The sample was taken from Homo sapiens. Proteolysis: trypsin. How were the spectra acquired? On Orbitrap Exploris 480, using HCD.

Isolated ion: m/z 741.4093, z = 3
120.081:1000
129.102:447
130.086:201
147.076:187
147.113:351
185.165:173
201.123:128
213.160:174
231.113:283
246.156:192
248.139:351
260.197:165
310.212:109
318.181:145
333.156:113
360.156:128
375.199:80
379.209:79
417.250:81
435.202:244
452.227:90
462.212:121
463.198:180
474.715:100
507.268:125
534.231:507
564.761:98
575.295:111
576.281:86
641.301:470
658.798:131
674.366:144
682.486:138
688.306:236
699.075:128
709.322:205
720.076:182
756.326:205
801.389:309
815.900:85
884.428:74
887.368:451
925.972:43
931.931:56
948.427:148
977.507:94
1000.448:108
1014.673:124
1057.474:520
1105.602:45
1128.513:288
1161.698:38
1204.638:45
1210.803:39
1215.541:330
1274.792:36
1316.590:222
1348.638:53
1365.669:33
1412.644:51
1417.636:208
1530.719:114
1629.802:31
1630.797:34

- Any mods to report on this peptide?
  Yes, the following: oxidation on M8 and oxidation on M10.

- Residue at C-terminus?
  Lysine, K.

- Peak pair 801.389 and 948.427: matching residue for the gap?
  The distance between the peaks is 147.038, which fits the residue mass of methionine (M) with oxidation, 147.035.

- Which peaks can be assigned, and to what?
  * 147.113 = y1
* 260.197 = y2
* 682.486 = y6
* 1014.673 = y9
* 1161.698 = y10
* 1274.792 = y11
* 534.231 = b4
* 688.306 = b6
* 801.389 = b7
* 948.427 = b8
* 474.715 = b8^2
* 1412.644 = b12
* 129.102 = y1-18
* 130.086 = y1-17
* 884.428 = b8-64
* 1348.638 = b12-64
* 720.076 = p-64^3
* 310.212 = internal PLV
* 120.081 = immonium F

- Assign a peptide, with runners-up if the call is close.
  RFDDPGLM[Oxidation]LM[Oxidation]GFKPLVLLK
How sure: very strong

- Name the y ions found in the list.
  y1, y2, y6, y9, y10 and y11.

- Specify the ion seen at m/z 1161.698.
  The m/z 1161.698 peak is y10, meaning the last 10 residues (MGFKPLVLLK), charge 1+.

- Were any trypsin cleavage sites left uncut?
  The chain stayed uncut after R1, which makes 1.

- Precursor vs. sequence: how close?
  The deviation from the calculated m/z of 741.4074 is +2.6 ppm.